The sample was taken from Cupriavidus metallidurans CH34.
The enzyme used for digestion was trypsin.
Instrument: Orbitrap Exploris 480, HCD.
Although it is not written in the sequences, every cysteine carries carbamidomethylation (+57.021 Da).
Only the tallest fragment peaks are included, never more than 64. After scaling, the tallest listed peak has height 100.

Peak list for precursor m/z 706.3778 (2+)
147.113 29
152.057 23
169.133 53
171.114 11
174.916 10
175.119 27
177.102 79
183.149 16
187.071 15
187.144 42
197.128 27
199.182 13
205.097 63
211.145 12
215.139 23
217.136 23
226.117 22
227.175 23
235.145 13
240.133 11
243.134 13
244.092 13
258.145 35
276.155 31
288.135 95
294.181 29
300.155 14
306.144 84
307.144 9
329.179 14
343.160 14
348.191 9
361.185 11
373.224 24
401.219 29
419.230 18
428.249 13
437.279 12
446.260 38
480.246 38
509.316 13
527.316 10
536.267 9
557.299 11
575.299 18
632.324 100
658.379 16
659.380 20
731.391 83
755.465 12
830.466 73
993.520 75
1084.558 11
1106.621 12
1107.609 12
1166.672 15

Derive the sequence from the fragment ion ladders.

Precursor m/z 706.3778 at 2+ works out to 1410.741 Da neutral mass.

y series, read from the C-terminus, starting from water plus a proton (19.018):
y1 147.113: +128.095 = K
y2 276.155: +129.042 = E
y4 446.260: +170.105 = possibly A + V, or G + L/I (order not shown)
y5 575.299: +129.039 = E
y6 632.324: +57.025 = G
y7 731.391: +99.067 = V
y8 830.466: +99.075 = V
y9 993.520: +163.054 = Y
y10 1106.621: +113.101 = L/I
From the end of the y ladder to the whole peptide (MH+): 305.13 = a gap, not read here

b series, N-terminal end first, starting from the mass of a proton (1.007):
b2 205.097: +204.090 = possibly F + G (order not shown)
b3 306.144: +101.047 = T
b4 419.230: +113.086 = L/I

These singly charged ions give only part of the sequence: [204.090]TLYVVGE[170.105]EK. L = Leu or Ile.

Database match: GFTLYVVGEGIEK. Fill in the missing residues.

- GF: calculated 204.090, observed 204.090
- GI: calculated 170.106, observed 170.105
Total: 1410.739 Da calculated, 1410.741 Da from the precursor.

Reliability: very high
Marked peaks: y1 = 147.113, y2 = 276.155, y4 = 446.260, y5 = 575.299, y6 = 632.324, y7 = 731.391, y8 = 830.466, y9 = 993.520, y10 = 1106.621, b2 = 205.097, b3 = 306.144, b4 = 419.230, y2-H2O = 258.145, y4-H2O = 428.249, y5-H2O = 557.299, b3-H2O = 288.135, b4-H2O = 401.219, a2 = 177.102, int(GI) = 171.114, int(GE) = 187.071, int(TL-CO) = 187.144, int(TL-H2O) = 197.128, int(TL) = 215.139, int(IE) = 243.134, int(GEG) = 244.092, int(EGI) = 300.155, int(VGEG) = 343.160